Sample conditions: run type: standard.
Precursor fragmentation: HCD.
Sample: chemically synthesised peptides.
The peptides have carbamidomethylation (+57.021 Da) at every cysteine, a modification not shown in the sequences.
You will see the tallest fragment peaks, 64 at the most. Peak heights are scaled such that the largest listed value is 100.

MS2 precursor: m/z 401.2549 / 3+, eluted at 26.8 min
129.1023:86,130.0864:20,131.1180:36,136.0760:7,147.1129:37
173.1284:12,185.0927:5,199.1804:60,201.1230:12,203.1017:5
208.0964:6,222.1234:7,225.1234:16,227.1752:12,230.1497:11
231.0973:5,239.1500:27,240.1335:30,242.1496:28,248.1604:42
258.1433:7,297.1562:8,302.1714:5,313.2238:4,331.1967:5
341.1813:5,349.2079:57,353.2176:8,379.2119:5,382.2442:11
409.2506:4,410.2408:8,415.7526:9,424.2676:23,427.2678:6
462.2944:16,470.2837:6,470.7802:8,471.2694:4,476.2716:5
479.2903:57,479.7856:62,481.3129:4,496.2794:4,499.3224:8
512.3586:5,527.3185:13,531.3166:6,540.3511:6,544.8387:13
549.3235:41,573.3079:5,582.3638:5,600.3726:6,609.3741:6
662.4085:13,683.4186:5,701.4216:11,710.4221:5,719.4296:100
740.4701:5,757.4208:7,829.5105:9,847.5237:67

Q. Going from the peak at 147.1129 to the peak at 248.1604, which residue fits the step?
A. The gap equals 101.0475 and corresponds to threonine (T), which has a residue mass of 101.0477.

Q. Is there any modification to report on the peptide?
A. No, there is none to report.

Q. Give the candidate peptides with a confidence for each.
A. ILQKGLSITTK
How sure: high, 99%

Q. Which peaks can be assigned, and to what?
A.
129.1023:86 y(1)-H2O,130.0864:20 y(1)-NH3,131.1180:36 ?,136.0760:7 ?,147.1129:37 y(1)
173.1284:12 LS-CO internal,185.0927:5 TT-H2O internal,199.1804:60 a(2),201.1230:12 LS internal,203.1017:5 TT internal
208.0964:6 ?,222.1234:7 ?,225.1234:16 ?,227.1752:12 b(2),230.1497:11 y(2)-H2O
231.0973:5 ?,239.1500:27 ?,240.1335:30 GLS-H2O internal,242.1496:28 LQ internal,248.1604:42 y(2)
258.1433:7 GLS internal,297.1562:8 ?,302.1714:5 SIT internal,313.2238:4 ?,331.1967:5 y(3)-H2O
341.1813:5 ?,349.2079:57 y(3),353.2176:8 ?,379.2119:5 ?,382.2442:11 ?
409.2506:4 ?,410.2408:8 ?,415.7526:9 y(8)-NH3^2,424.2676:23 y(8)^2,427.2678:6 LQKG internal
462.2944:16 y(4),470.2837:6 ?,470.7802:8 ?,471.2694:4 ?,476.2716:5 ?
479.2903:57 y(9)-H2O^2,479.7856:62 y(9)-NH3^2,481.3129:4 ?,496.2794:4 ?,499.3224:8 ?
512.3586:5 a(5),527.3185:13 ?,531.3166:6 y(5)-H2O,540.3511:6 b(5),544.8387:13 y(10)^2
549.3235:41 y(5),573.3079:5 ?,582.3638:5 ?,600.3726:6 ?,609.3741:6 ?
662.4085:13 y(6),683.4186:5 ?,701.4216:11 y(7)-H2O,710.4221:5 ?,719.4296:100 y(7)
740.4701:5 b(7),757.4208:7 ?,829.5105:9 y(8)-H2O,847.5237:67 y(8)

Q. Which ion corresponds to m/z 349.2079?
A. The ion at m/z 349.2079 is y(3), corresponding to the last 3 residues (TTK), charge 1+.